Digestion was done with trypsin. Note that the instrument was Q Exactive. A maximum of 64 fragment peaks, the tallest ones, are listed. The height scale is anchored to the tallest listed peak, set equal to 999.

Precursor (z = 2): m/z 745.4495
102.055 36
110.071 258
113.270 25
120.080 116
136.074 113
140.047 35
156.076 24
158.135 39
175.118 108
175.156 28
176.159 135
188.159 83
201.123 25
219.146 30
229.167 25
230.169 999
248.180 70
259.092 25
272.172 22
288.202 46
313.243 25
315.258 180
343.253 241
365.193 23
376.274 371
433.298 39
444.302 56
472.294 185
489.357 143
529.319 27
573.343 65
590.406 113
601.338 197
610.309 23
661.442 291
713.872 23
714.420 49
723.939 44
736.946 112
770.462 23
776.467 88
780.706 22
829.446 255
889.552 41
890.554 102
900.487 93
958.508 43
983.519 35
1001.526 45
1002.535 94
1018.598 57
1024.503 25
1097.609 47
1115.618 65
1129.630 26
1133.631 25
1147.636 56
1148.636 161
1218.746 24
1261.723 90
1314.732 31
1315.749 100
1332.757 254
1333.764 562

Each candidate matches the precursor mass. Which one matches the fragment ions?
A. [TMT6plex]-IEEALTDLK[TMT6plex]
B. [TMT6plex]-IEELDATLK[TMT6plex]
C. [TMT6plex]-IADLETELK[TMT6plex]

B.

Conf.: firm
Annotation: 102.055 Imm-E, 230.169 whole tag, 315.258 a1, 343.253 b1, 376.274 y1, 444.302 a2, 472.294 b2, 489.357 y2, 573.343 a3, 590.406 y3, 601.338 b3, 661.442 y4, 714.420 b4, 776.467 y5, 829.446 b5, 889.552 y6, 900.487 b6, 983.519 b7-H2O, 1001.526 b7, 1018.598 y7, 1129.630 y8-H2O, 1147.636 y8